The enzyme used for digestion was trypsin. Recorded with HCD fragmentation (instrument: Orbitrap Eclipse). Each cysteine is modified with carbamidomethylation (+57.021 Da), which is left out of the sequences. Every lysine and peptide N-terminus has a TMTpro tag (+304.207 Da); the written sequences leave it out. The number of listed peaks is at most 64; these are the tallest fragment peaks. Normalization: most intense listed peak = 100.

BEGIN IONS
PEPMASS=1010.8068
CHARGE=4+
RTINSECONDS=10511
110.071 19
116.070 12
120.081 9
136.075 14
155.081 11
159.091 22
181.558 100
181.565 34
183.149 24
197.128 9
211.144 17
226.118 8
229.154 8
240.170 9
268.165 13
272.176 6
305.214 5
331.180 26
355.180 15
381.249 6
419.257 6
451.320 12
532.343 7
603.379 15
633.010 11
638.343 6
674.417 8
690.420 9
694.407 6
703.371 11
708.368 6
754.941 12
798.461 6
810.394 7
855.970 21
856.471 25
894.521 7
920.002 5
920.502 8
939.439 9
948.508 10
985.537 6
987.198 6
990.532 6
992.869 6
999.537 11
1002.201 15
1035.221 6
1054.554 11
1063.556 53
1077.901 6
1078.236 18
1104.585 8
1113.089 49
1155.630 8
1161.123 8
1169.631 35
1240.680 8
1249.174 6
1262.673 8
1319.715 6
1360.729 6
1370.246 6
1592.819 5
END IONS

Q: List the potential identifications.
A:
* NLAAPIRPIEESDQGTEVIWLTQHVELSLGPLLP - 0.99

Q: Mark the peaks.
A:
* 116.070 = y1
* 229.154 = y2
* 419.257 = b1
* 532.343 = b2
* 603.379 = b3
* 674.417 = b4
* 690.420 = b10^2
* 754.941 = b11^2
* 798.461 = b12^2
* 855.970 = b13^2
* 920.002 = b14^2
* 948.508 = b15^2
* 1063.556 = b17^2
* 1113.089 = b18^2
* 1169.631 = b19^2
* 1262.673 = b20^2
* 1077.901 = b26^3
* 211.144 = y2-H2O
* 1054.554 = b17-H2O^2
* 1104.585 = b18-NH3^2
* 1161.123 = b19-NH3^2
* 1360.729 = b22-H2O^2
* 155.081 = int GP
* 268.165 = int LGP
* 381.249 = int LGPL
* 110.071 = imm H
* 159.091 = imm W
* 305.214 = tag ion
* 856.471 = b13^2 13C
* 920.502 = b14^2 13C
* 1078.236 = b26^3 13C

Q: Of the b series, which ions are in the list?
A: b1, b2, b3, b4, b10, b11, b12, b13, b14, b15, b17, b18, b19, b20 and b26.